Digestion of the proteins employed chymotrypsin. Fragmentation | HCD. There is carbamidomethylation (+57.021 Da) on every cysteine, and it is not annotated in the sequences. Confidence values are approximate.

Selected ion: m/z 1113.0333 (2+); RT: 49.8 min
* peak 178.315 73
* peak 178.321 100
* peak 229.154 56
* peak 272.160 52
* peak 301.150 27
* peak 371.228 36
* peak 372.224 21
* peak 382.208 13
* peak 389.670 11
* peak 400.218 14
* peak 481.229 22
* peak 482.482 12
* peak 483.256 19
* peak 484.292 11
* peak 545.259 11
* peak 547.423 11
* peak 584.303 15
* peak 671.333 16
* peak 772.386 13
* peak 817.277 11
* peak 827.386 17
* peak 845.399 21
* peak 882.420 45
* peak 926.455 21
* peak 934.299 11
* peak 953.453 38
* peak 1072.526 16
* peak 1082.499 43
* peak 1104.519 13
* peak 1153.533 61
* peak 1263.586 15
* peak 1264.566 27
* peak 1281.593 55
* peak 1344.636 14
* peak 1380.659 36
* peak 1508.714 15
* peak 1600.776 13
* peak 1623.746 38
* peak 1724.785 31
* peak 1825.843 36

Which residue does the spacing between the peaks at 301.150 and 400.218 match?
The observed gap, 99.068, agrees with the residue mass of valine (V), 99.068.

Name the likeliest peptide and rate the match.
1. VGSGVTTDQVQAEAKESGPTTY, probability 0.99

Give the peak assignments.
* 301.150 = b4
* 372.224 = a5
* 382.208 = b5-H2O
* 400.218 = b5
* 481.229 = y4
* 483.256 = b6-H2O
* 584.303 = b7-H2O
* 827.386 = b9-H2O
* 845.399 = b9
* 882.420 = y8
* 926.455 = b10-H2O
* 953.453 = y9
* 1072.526 = b11
* 1082.499 = y10
* 1104.519 = precursor-NH3^2
* 1153.533 = y11
* 1263.586 = y12-H2O
* 1264.566 = y12-NH3
* 1281.593 = y12
* 1380.659 = y13
* 1508.714 = y14
* 1600.776 = b16
* 1623.746 = y15
* 1724.785 = y16
* 1825.843 = y17

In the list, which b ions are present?
b4, b5, b9, b11 and b16.

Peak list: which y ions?
y4, y8, y9, y10, y11, y12, y13, y14, y15, y16 and y17.